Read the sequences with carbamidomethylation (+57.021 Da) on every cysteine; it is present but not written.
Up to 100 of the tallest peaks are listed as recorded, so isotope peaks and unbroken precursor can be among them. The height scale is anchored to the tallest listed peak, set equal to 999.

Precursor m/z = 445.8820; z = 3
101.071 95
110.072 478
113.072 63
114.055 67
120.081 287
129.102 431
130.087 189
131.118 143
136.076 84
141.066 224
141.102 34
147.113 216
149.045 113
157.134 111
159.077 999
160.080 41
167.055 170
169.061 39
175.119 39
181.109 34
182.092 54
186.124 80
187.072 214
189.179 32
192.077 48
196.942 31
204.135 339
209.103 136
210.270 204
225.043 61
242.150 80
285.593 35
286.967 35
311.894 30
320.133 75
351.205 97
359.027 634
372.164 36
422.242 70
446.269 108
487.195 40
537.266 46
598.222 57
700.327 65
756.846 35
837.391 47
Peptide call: DAIQAHYDAFGK [very high]
PTMs: none | Elemental formula: C60H86N16O19 | Error: -1.0 ppm | Matched intensity: 63% | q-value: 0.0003 | Protein: DUF2059 domain-containing protein (H16_A0790, Q0KDI4) | Position in protein: 114-125 | Taxon: Cupriavidus necator | Observed mass: 1334.624 Da | Stretches of unproven order: D1-A2, I3-A5
Fragment matches:
  147.11 y1
  204.14 y2
  351.21 y3
  422.24 y4
  537.27 y5
  700.33 y6
  837.39 y7
  187.07 b2
  129.10 y1-H2O
  130.09 y1-NH3
  186.12 y2-H2O
  169.06 b2-H2O
  159.08 a2
  181.11 int AH-CO
  209.10 int AH
  242.15 int IQ
  372.16 int AHY
  487.20 int AHYD
  101.07 Imm-Q
  110.07 Imm-H
  120.08 Imm-F
  136.08 Imm-Y
  160.08 a2 isotope

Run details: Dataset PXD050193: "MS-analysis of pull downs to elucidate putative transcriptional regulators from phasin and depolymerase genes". In terms of species, the sample is from Cupriavidus necator H16. The enzyme used for digestion was trypsin. The measurements were made on Q Exactive HF. Fragment m/z values are singly charged equivalents where a charge could be assigned, and as recorded otherwise.